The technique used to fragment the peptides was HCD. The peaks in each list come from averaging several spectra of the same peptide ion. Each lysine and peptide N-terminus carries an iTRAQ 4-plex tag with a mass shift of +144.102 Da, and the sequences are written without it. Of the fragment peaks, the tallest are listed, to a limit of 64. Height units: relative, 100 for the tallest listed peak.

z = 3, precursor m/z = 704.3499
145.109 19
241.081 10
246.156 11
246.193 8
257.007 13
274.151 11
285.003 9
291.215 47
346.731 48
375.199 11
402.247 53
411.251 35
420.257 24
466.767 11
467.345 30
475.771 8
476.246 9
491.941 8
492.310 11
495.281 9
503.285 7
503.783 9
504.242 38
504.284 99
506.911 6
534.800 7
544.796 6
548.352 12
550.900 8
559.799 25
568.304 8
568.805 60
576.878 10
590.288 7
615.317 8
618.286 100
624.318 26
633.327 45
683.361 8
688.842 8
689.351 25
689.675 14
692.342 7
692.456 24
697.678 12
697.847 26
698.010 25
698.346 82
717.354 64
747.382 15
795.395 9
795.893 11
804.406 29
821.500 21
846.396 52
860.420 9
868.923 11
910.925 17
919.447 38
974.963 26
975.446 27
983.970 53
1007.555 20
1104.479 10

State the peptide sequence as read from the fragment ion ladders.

With m/z 704.3499 and charge 3+, the precursor has a neutral mass of 2110.028 Da.

From the C-terminus, the y series, with water plus one proton (19.018) as its origin:
y1 291.215: +272.197 = K(+144.10)
y2 420.257: +129.042 = E
y3 692.456: +272.199 = K(+144.10)
y4 821.500: +129.044 = E
y6 1007.555: +186.055 = maybe A + D, or E + G; order not shown
Final y -> MH+: 1103.48 = a gap of unknown composition

b series, read from the N-terminus, starting from a proton (1.007):
b1 274.151: +273.144 = E with the terminal +144.10
b2 375.199: +101.048 = T
b3 504.242: +129.043 = E
b4 618.286: +114.044 = N
b5 717.354: +99.068 = V
b6 846.396: +129.042 = E
b7 975.446: +129.050 = E
b8 1104.479: +129.033 = E

Combined: ETENVEEE[gap 186.055]EKEK. These steps give only the mass of each gap.

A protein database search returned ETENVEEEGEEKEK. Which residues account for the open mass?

GE weighs 186.064, for the gap of 186.055.
Its calculated mass is 2110.028 Da, and the precursor gives 2110.028.

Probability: 99%
Peaks accounted for: 145.109 = intact tag; 246.156 = a1; 274.151 = b1; 291.215 = y1; 346.731 = y3++; 375.199 = b2; 402.247 = y2-H2O; 411.251 = y4++; 420.257 = y2; 466.767 = y5-H2O++; 475.771 = y5++; 476.246 = a3; 495.281 = y6-H2O++; 504.242 = b3; 504.284 = y6++; 559.799 = y7-H2O++; 568.805 = y7++; 590.288 = a4; 618.286 = b4; 624.318 = y8-H2O++; 633.327 = y8++; 688.842 = y9-H2O++; 689.351 = a5; 692.456 = y3; 697.847 = y9++; 698.346 = p-H2O+++; 717.354 = b5; 747.382 = y10++; 795.395 = y11-H2O++; 795.893 = y11-NH3++; 804.406 = y11++; 821.500 = y4; 846.396 = b6; 868.923 = y12++; 910.925 = b13++; 919.447 = y13++; 975.446 = b7; 1007.555 = y6; 1104.479 = b8